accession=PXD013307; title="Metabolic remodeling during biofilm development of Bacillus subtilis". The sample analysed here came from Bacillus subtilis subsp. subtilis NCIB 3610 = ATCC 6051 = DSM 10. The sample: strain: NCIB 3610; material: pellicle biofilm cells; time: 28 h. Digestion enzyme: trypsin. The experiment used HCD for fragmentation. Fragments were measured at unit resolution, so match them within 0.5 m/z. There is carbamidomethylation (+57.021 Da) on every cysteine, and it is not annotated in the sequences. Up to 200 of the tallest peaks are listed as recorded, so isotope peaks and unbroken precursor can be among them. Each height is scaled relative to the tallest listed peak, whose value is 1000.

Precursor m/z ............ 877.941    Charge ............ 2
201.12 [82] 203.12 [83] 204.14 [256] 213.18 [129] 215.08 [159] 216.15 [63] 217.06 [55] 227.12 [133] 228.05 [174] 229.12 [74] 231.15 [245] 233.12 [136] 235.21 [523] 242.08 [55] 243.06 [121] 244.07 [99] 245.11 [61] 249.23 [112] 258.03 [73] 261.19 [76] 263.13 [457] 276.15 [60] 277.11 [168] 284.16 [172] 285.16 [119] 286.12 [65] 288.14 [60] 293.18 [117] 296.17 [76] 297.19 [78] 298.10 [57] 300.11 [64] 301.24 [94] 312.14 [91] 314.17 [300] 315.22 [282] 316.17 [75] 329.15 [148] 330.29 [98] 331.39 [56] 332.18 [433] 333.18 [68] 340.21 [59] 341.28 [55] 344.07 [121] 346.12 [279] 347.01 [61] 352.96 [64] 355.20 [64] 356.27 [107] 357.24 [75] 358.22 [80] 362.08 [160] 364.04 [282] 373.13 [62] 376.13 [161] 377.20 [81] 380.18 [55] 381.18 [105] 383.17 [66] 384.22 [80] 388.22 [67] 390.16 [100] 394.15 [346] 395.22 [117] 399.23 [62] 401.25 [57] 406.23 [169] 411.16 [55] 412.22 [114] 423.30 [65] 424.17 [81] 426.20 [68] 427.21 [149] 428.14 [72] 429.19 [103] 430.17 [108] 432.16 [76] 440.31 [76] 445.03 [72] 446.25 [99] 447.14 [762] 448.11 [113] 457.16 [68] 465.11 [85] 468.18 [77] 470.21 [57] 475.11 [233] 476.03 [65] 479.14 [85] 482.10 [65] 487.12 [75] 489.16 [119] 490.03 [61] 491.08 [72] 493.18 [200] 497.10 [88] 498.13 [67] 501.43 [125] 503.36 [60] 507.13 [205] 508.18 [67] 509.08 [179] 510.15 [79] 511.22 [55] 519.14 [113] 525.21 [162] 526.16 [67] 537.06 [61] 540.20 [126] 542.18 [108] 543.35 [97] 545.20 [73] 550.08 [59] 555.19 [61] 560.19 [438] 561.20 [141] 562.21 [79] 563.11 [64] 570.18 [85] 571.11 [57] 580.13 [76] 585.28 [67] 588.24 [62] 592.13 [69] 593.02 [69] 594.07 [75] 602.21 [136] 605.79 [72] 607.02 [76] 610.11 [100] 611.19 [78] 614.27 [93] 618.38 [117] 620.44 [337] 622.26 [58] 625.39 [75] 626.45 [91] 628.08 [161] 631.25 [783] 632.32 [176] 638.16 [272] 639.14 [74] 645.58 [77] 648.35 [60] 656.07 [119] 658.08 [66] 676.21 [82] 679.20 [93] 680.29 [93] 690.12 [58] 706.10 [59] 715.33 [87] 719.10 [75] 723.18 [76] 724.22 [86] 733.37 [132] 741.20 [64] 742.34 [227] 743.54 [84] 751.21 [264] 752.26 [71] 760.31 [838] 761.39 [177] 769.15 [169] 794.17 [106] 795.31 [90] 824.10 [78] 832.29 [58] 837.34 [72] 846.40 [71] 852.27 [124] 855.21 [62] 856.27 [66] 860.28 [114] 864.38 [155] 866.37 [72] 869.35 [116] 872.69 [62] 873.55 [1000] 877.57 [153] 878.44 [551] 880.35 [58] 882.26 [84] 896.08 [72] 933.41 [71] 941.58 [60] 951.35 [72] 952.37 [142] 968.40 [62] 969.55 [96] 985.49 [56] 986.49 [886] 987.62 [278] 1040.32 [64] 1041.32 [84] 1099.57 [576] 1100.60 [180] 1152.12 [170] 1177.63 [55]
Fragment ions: 873.55 is y8, 986.49 is y9, 760.31 is y7, 631.25 is y6, 447.14 is y4, 1099.57 is y10, 235.21 is a2, 263.13 is b2, 560.19 is y5, 332.18 is y3, 364.04 is b3, 346.12 is b3-H2O, 987.62 is y9 isotope, 638.16 is b5-H2O, 751.21 is b6-H2O, 204.14 is y2, 475.11 is b4-H2O, 742.34 is y7-H2O, 493.18 is b4, 1100.60 is y10 isotope, 761.39 is y7 isotope, 632.32 is y6 isotope, 864.38 is b7-H2O, 561.20 is y5 isotope, 448.11 is y4 isotope, 430.17 is y4-NH3, 542.18 is y5-H2O, 429.19 is y4-H2O, 614.27 is y6-NH3, 465.11 is a4, 882.26 is b7, 639.14 is b5-H2O isotope, 752.26 is b6-H2O isotope, 476.03 is b4-H2O isotope
Peptide matches:
1) MMTEYLLLEAIDQGK [99%]
Calculated monoisotopic mass: 1753.8630 Da
Backbone bonds with an ion: 12 of 14
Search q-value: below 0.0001
Source protein: D-alanyl-D-alanine carboxypeptidase DacA (dacA, P08750)
Residues the ladder does not order: G14-K15